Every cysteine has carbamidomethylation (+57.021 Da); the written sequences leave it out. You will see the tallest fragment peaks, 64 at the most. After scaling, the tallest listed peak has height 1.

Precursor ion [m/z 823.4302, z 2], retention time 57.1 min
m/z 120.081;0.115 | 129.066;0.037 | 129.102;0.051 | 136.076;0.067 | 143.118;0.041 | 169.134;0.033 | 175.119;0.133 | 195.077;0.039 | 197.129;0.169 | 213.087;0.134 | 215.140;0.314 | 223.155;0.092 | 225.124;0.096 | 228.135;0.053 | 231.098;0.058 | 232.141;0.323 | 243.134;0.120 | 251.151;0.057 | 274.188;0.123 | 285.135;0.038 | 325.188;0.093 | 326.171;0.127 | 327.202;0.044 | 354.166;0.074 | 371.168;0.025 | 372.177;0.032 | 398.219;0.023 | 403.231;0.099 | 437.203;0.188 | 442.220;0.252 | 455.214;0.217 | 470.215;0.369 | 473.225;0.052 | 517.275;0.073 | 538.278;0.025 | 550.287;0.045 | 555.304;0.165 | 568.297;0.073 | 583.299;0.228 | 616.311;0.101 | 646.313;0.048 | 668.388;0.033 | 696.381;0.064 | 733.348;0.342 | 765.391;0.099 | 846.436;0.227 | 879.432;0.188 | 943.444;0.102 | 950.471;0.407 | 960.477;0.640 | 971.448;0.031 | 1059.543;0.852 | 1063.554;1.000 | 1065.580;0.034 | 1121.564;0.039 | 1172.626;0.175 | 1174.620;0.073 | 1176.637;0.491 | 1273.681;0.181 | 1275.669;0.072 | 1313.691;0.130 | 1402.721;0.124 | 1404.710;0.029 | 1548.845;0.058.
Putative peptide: GGAFHILANALYADGR
Probability: 0.99
Elemental formula: C74H112N22O21
Matched intensity: 42%
Ions assigned: 120.081 imm. F, 136.076 imm. Y, 175.119 y1, 232.141 y2, 398.219 internal FHI, 442.220 a5, 470.215 b5, 555.304 a6, 583.299 b6, 668.388 a7, 696.381 b7, 765.391 y7, 879.432 y8, 950.471 y9, 1063.554 y10, 1065.580 b11, 1176.637 y11, 1313.691 y12
Further peaks fit a co-eluting peptide: EIETLVNLSENEVR/2 at m/z 822.93, with 243.134 b2, 274.188 y2, 372.177 b3, 403.231 y3, 473.225 b4, 517.275 y4, 646.313 y5, 733.348 y6, 846.436 y7, 960.477 y8, 1059.543 y9, 1172.626 y10, 1273.681 y11, 1402.721 y12

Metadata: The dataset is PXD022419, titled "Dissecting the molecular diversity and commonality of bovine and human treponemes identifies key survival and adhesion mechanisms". Sample details: organism: Treponema phagedenis; material: cell pellet. The enzyme used for digestion was trypsin. For these measurements the instrument was Q Exactive.